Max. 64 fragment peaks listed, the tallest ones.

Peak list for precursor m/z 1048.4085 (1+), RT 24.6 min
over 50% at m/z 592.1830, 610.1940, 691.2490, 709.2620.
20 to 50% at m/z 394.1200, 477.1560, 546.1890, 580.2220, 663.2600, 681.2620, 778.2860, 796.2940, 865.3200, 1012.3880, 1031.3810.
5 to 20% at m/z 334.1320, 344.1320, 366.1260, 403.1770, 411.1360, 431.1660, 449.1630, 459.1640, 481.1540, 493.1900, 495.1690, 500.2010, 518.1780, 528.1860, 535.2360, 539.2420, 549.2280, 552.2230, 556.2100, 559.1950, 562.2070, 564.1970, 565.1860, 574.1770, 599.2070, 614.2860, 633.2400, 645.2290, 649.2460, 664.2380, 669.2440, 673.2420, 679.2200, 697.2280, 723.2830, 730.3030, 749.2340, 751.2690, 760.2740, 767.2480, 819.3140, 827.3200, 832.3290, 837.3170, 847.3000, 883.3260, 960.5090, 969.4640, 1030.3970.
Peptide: ESYDDVSSF (confidence 99%)
PTMs: none
Monoisotopic mass: 1047.4033 Da
Matched intensity: 54%
Cleavages seen: 6 of 8
From protein: Probable rRNA-processing protein EBP2 (EBNA1BP2, Q99848)
Position in protein: 263-271
Measured neutral mass: 1047.401 Da
Order taken from the database: E1-S2, Y3-D4
Assigned peaks:
m/z 366.1260: internal SYD
m/z 394.1200: internal YDD
m/z 477.1560: b4-H2O
m/z 481.1540: internal SYDD
m/z 493.1900: internal YDDV
m/z 495.1690: b4
m/z 592.1830: b5-H2O
m/z 610.1940: b5
m/z 681.2620: a6
m/z 691.2490: b6-H2O
m/z 709.2620: b6
m/z 778.2860: b7-H2O
m/z 796.2940: b7
m/z 832.3290: y7
m/z 865.3200: b8-H2O
m/z 883.3260: b8
m/z 1030.3970: precursor-H2O
m/z 1031.3810: precursor-NH3

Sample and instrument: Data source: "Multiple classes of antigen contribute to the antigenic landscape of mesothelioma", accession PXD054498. Source species: Homo sapiens. Recorded for this sample: material: pleural effusion cells; clinical group: epithelioid malignant pleural mesothelioma; extract: HLA class I peptides (W6/32 immunoprecipitation). Which protease was used? None; the peptides were measured undigested. The spectra were recorded on Bruker Daltonics timsTOF series.